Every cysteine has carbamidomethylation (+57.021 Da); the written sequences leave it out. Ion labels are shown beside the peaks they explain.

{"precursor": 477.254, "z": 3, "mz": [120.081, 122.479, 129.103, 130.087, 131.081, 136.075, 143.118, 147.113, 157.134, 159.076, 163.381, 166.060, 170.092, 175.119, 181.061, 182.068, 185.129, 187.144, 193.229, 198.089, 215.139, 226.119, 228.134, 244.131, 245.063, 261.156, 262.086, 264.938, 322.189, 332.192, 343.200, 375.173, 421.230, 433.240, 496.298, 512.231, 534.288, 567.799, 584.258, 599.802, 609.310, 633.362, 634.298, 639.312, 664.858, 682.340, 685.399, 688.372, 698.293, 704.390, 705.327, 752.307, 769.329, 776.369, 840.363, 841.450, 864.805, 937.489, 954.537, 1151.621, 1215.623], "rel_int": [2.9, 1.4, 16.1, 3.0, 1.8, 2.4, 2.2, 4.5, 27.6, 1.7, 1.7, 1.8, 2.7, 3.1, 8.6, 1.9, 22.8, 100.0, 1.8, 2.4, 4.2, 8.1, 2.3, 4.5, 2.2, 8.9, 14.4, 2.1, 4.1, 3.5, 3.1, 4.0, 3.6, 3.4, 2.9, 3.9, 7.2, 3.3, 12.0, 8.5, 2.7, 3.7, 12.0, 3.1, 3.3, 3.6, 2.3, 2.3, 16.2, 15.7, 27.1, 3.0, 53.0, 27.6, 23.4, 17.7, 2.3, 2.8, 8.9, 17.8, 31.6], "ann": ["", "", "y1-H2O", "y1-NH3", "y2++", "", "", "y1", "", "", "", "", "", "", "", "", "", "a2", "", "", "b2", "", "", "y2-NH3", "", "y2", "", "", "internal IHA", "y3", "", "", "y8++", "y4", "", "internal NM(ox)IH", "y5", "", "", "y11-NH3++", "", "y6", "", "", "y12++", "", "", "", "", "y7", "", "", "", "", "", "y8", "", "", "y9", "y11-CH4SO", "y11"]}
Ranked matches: {"TINM(ox)IHAVTTANK": "almost certain, 99%"}
PTMs: oxidation on M4 | Monoisotopic mass: 1428.7395 Da | Matched intensity: 46% | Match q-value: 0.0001 | Source protein: EIF-2-alpha kinase activator GCN1 (LOC113504678, A0A7E5WRW0) | Precursor neutral mass: 1428.740 Da | Order not shown by the fragments: N3-M4

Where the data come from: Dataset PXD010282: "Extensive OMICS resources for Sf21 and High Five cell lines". Species in the dataset: Spodoptera frugiperda and Trichoplusia ni. Sample details: strain: High Five; material: cells; extract: tryptic peptides, high pH reversed-phase prefractionated; method: MaxQuant Andromeda peak list, HCD FTMS. Digestion protease: trypsin. Processing: isotope clusters collapsed and converted to charge 1; other peaks left as measured.